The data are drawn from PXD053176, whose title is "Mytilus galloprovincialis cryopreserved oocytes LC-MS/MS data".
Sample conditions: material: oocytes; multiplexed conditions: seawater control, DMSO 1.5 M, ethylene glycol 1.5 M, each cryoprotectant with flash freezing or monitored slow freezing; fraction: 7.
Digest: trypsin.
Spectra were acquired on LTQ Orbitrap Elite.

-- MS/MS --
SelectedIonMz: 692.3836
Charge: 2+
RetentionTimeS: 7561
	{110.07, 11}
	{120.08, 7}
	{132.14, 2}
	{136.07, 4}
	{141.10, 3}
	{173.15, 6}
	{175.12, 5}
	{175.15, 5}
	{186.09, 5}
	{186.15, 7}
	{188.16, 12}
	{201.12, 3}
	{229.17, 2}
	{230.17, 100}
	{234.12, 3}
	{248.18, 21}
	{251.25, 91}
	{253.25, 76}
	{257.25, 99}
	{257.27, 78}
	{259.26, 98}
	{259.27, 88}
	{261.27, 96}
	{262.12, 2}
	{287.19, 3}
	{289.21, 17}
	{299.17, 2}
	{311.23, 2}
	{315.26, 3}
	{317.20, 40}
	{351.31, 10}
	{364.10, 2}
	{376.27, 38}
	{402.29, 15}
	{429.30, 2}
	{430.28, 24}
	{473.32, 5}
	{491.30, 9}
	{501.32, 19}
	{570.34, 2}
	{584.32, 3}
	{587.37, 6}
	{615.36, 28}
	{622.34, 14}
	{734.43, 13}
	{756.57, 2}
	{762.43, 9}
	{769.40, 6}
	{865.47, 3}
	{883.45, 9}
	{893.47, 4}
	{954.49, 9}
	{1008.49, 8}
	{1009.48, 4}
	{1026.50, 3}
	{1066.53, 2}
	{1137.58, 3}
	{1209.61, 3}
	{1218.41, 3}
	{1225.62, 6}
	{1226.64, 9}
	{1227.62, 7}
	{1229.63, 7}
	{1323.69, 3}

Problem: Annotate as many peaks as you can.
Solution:
120.08  immonium F
230.17  tag ion
289.21  a1
299.17  int. LAN
317.20  b1
376.27  y1
402.29  a2
430.28  b2
473.32  a3
491.30  y2
501.32  b3
587.37  a4
615.36  b4
622.34  y3
734.43  a5
762.43  b5
769.40  y4
865.47  a6
883.45  y5
893.47  b6
954.49  y6
1008.49  b7

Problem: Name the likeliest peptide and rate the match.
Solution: [+229.1629]-SLANFMDK[+229.1629]
ID confidence: 0.99

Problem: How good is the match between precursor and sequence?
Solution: The expected m/z is 692.3890, making the error -7.7 ppm.

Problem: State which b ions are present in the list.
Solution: b1, b2, b3, b4, b5, b6 and b7.

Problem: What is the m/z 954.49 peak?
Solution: The peak at m/z 954.49 is y6: the last 6 residues (ANFMDK), charge 1+.

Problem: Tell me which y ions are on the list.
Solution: y1, y2, y3, y4, y5 and y6.